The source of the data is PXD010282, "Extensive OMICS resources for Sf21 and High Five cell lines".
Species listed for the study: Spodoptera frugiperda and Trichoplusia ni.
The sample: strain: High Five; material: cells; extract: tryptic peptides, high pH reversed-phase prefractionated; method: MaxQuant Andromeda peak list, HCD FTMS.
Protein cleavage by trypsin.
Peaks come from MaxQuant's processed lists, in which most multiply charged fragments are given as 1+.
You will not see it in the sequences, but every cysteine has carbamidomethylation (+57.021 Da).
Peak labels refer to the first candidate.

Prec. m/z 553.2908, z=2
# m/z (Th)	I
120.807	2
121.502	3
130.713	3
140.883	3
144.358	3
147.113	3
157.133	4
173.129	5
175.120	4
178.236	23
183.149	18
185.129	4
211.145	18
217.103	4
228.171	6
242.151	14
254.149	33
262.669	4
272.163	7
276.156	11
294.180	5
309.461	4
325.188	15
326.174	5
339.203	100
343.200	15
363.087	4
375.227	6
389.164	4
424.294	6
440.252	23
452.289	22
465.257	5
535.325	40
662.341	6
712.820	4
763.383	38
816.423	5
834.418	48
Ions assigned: 147.113 y1 +K; 276.156 y2 +E; 375.227 y3 +V; 662.341 y6 +TDA; 763.383 y7 +T; 834.418 y8 +A; 272.163 b3 +ASL; 343.200 b4 +A; 816.423 y8-H2O; 465.257 y9-H2O++; 254.149 b3-H2O; 325.188 b4-H2O
Top candidate: ASLATTDAVEK
ID confidence: confident
Alternative assignments: none found
PTMs: none
Elemental formula: C46H80N12O19
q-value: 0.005
Neutral mass: 1104.567 Da
Order taken from the database: A1-L3, T6-A8